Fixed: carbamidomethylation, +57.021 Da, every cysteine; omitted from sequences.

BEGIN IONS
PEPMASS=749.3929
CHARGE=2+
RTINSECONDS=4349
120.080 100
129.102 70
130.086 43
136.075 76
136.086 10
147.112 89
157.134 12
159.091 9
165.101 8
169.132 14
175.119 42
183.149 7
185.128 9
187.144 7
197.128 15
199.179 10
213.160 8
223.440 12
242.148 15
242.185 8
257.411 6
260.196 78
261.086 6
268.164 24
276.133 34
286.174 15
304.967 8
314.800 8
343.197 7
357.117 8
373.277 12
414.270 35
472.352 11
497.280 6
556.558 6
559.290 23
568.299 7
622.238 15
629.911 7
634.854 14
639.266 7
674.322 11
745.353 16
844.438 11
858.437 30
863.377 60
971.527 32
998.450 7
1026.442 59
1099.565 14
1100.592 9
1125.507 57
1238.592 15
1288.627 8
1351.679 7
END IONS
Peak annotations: [(147.112, "y(1) +K"), (260.196, "y(2) +L"), (373.277, "y(3) +I"), (472.352, "y(4) +V"), (357.117, "b(3) +[Gln->pyro-Glu]-QNM"), (622.238, "b(5) +QH"), (863.377, "b(7) +QL"), (1026.442, "b(8) +Y"), (1125.507, "b(9) +V"), (1238.592, "b(10) +I"), (1351.679, "b(11) +L"), (129.102, "y(1)-H2O"), (130.086, "y(1)-NH3"), (242.185, "y(2)-H2O"), (998.450, "a(8)"), (213.160, "VI internal"), (242.148, "QL internal"), (136.075, "imm Y")]
Candidate peptides: {"[Gln->pyro-Glu]-QNMQHQLYVILK": "near certain"}
PTMs: cyclisation to pyroglutamate on the N-terminus
Error: -6.5 ppm
Explained intensity: 52%
Protein's organism: Mus musculus
Precursor neutral mass: 1496.771 Da
Stretches of unproven order: Q1-M3, Q4-H5, Q6-L7

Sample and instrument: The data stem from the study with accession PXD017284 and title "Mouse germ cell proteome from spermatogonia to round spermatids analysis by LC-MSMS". The sample was taken from Mus musculus. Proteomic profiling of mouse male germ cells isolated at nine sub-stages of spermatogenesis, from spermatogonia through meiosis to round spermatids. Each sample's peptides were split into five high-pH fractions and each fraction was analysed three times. Digestion: trypsin. Data were collected with HCD fragmentation on Q Exactive HF.